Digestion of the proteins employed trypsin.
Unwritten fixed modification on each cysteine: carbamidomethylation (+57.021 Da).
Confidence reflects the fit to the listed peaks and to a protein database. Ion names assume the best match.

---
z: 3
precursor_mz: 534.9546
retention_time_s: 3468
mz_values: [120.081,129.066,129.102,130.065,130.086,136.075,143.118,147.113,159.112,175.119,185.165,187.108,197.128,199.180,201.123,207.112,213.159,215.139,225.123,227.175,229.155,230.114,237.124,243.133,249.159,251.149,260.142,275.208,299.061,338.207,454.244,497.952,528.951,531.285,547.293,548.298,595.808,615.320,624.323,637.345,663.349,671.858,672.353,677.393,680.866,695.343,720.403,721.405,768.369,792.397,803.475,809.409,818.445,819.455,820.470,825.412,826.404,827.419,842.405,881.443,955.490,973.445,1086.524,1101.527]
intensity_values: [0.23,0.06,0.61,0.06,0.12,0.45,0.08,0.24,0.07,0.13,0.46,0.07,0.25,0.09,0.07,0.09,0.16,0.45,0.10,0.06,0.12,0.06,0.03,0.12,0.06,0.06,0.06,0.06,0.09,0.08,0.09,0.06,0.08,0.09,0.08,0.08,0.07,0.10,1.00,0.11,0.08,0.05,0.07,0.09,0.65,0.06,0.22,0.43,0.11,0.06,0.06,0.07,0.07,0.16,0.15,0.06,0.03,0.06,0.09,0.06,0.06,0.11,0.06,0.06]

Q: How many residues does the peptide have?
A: Its length is 13 residues.

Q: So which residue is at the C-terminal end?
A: Lysine (K)

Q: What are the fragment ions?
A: {"y1-H2O": 129.102, "y1-NH3": 130.086, "y1": 147.113, "a2": 215.139, "b2-H2O": 225.123, "b2": 243.133, "y2": 275.208, "b3-H2O": 338.207, "y11^3": 454.244, "precursor-H2O^3": 528.951, "y8^2": 531.285, "y9^2": 595.808, "y10-H2O^2": 615.320, "y10^2": 624.323, "y5": 663.349, "y11-H2O^2": 671.858, "y11-NH3^2": 672.353, "y11^2": 680.866, "b7-H2O": 809.409, "b7": 827.419}

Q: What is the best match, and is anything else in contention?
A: ELLGERELEQMKK (confident)